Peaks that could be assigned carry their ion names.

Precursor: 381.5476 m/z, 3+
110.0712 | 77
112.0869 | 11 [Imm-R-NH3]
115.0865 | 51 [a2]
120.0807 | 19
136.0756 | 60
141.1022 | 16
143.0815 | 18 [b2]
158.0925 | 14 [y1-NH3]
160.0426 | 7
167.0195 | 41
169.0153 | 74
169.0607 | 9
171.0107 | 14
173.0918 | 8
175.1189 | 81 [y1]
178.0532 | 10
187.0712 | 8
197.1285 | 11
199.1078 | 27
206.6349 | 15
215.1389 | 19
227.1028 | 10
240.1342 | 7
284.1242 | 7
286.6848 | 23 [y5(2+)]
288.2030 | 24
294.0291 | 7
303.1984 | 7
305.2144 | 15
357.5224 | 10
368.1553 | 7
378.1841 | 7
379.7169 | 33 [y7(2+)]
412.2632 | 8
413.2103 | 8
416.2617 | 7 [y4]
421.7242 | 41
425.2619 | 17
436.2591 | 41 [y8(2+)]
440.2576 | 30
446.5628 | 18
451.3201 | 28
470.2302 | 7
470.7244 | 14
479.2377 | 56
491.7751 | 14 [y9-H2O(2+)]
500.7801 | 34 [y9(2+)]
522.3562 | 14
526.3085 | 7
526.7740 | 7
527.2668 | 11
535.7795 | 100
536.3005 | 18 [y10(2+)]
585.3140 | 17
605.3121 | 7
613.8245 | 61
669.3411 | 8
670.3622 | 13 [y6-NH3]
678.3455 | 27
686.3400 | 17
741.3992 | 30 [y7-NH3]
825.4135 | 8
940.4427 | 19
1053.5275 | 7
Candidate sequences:
- AAEIADRIGAR (very strong)
Mods: none | Formula: C47H83N17O16 | Calculated monoisotopic mass: 1141.6204 Da | Protein: Alanine--glyoxylate aminotransferase (Agxt, O35423) | Protein positions: 134-144 | Observed mass: 1141.621 Da

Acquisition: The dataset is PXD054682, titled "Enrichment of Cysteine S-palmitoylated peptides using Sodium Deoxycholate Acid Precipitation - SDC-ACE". Species in the dataset: Acyrthosiphon pisum and Mus musculus. Protease used: trypsin. Precursor fragmentation: HCD.